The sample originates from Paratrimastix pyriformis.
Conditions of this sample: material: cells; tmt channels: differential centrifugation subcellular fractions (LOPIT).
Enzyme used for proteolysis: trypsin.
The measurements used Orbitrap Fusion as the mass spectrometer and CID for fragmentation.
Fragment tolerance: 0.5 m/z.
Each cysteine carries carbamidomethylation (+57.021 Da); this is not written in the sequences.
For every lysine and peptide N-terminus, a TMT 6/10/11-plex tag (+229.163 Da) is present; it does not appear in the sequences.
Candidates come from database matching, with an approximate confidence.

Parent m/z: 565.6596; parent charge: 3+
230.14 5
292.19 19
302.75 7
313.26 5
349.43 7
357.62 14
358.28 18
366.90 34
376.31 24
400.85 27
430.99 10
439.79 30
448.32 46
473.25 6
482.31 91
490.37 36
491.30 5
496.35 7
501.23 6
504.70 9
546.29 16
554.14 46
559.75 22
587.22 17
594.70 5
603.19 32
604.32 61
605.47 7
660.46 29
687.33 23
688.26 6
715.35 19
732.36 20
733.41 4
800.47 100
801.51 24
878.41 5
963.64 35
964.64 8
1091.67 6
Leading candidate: ISAWLYQNNK (firm)
Formula: C73[13C]8H125N17[15N]2O20 | Precursor mass error: +0.7 ppm | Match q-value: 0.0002 | Neutral mass: 1693.957 Da | Order not shown by the fragments: I1-A3
Matched peaks: 376.31: y1+ +K, 490.37: y2+ +N, 604.32: y3+ +N, 302.75: y3++, 732.36: y4+ +Q, 366.90: y4++, 448.32: y5++ +Y, 504.70: y6++ +L, 501.23: b3+ +ISA, 687.33: b4+ +W, 800.47: b5+ +L, 400.85: b5++, 963.64: b6+ +Y, 482.31: b6++, 1091.67: b7+ +Q, 546.29: b7++, 603.19: b8++ +N, 660.46: b9++ +N, 358.28: y1-H2O+, 587.22: y3-NH3+, 715.35: y4-NH3+, 878.41: y5-NH3+, 559.75: parent-H2O+++, 491.30: y2+ isotope, 605.47: y3+ isotope, 688.26: b4+ isotope, 733.41: y4+ isotope, 801.51: b5+ isotope, 964.64: b6+ isotope